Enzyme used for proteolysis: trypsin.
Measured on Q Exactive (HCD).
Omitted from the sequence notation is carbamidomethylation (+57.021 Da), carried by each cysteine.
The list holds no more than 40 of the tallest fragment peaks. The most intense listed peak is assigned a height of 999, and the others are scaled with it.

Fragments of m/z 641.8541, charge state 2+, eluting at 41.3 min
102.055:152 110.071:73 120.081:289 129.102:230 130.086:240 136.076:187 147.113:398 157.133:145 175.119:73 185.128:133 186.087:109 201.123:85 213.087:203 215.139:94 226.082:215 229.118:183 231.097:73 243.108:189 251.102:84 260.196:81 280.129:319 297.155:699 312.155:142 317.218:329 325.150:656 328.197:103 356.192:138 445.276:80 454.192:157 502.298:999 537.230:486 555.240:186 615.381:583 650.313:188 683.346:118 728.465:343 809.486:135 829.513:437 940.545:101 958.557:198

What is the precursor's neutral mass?
Using (m/z − 1.00728) × 2, the mass is 1281.694 Da.

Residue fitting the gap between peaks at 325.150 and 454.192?
The gap comes to 129.042. The residue that fits is glutamate (E), residue mass 129.043.

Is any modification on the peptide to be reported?
Yes. To be listed: cyclisation to pyroglutamate on the N-terminus.

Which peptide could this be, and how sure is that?
1) [-17.0265]-QNVETLIGQGIK, 0.99

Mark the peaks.
* 502.30 = y5
* 297.16 = a3
* 325.15 = b3
* 615.38 = y6
* 537.23 = b5-H2O
* 829.51 = y8
* 147.11 = y1
* 728.47 = y7
* 317.22 = y3
* 130.09 = y1-NH3
* 129.10 = y1-H2O
* 226.08 = b2
* 213.09 = internal ET-H2O
* 958.56 = y9
* 243.11 = internal GQG
* 650.31 = b6-H2O
* 555.24 = b5
* 229.12 = internal VE
* 454.19 = b4
* 102.06 = imm. E
* 356.19 = internal IGQG
* 186.09 = internal GQ
* 940.55 = y9-H2O
* 215.14 = internal TL
* 201.12 = internal VE-CO
* 260.20 = y2
* 445.28 = y4
* 231.10 = internal ET